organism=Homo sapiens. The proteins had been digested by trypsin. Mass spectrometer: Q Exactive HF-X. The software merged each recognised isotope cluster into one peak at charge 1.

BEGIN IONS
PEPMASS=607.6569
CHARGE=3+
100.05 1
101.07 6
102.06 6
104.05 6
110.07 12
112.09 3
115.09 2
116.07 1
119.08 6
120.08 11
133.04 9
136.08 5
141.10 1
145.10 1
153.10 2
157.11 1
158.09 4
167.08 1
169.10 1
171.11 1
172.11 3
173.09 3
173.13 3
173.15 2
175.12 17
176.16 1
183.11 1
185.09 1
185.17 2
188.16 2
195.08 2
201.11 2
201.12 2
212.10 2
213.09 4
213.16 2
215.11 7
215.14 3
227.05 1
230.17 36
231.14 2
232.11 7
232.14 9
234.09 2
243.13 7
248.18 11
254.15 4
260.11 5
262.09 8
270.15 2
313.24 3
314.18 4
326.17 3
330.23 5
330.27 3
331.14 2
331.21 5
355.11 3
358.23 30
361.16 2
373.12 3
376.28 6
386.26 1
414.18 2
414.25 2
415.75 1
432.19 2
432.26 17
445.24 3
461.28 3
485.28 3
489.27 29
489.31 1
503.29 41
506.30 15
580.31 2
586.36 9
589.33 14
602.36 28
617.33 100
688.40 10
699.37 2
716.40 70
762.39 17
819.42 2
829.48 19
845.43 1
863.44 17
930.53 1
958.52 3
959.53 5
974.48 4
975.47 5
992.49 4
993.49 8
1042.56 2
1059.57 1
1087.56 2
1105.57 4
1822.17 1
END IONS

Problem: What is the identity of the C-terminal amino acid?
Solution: R = arginine.

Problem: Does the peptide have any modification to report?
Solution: Yes, as follows: a TMT 6/10/11-plex tag on the N-terminus and carbamidomethylation on C8.

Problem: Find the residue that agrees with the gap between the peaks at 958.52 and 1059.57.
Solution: The distance between the peaks is 101.05, which fits the residue mass of threonine (T), 101.05.

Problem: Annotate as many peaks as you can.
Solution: y1 +R = 175.12, y2 +G = 232.14, y3 +V = 331.21, y4 +T = 432.26, y5 +A = 503.29, y6 +V = 602.36, y7 +C[Carbamidomethyl] = 762.39, y8 +T = 863.44, y9 +E = 992.49, y10 +L = 1105.57, b1 +[TMT6plex]-Q = 358.23, b2 +M = 489.27, b3 +Q = 617.33, b4 +V = 716.40, b5 +L = 829.48, b6 +E = 958.52, b7 +T = 1059.57, y1-H2O = 157.11, y1-NH3 = 158.09, y2-NH3 = 215.11, y3-NH3 = 314.18, y4-H2O = 414.25, y5-H2O = 485.28, y8-H2O = 845.43, y9-H2O = 974.48, y10-H2O = 1087.56, b4-NH3 = 699.37, a1 = 330.23, a2 = 461.28, a3 = 589.33, a4 = 688.40, a6 = 930.53, AT-CO internal = 145.10, VA internal = 171.11, AT internal = 173.09, TV-CO internal = 173.13, TV-H2O internal = 183.11, VL-CO internal = 185.17, TV internal = 201.12, VL internal = 213.16, LE-CO internal = 215.14, MQ-CO internal = 232.11, TC[Carbamidomethyl]-CO internal = 234.09, LE internal = 243.13, MQ internal = 260.11, TC[Carbamidomethyl] internal = 262.09, C[Carbamidomethyl]VA internal = 331.14, TC[Carbamidomethyl]V internal = 361.16, TC[Carbamidomethyl]VA internal = 432.19, immonium Q = 101.07, immonium E = 102.06, immonium M = 104.05, immonium R-NH3 = 112.09, immonium C(cam) = 133.04, whole tag = 230.17, y9-H2O M+1 = 975.47

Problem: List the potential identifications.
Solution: [TMT6plex]-QMQVLETC[Carbamidomethyl]VATVGR - 0.99

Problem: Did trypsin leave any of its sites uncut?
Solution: None present.

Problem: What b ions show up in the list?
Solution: b1, b2, b3, b4, b5, b6 and b7.

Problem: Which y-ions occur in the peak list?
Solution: y1, y2, y3, y4, y5, y6, y7, y8, y9 and y10.

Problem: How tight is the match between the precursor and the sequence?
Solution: Expected m/z 607.6569; deviation +0.1 ppm.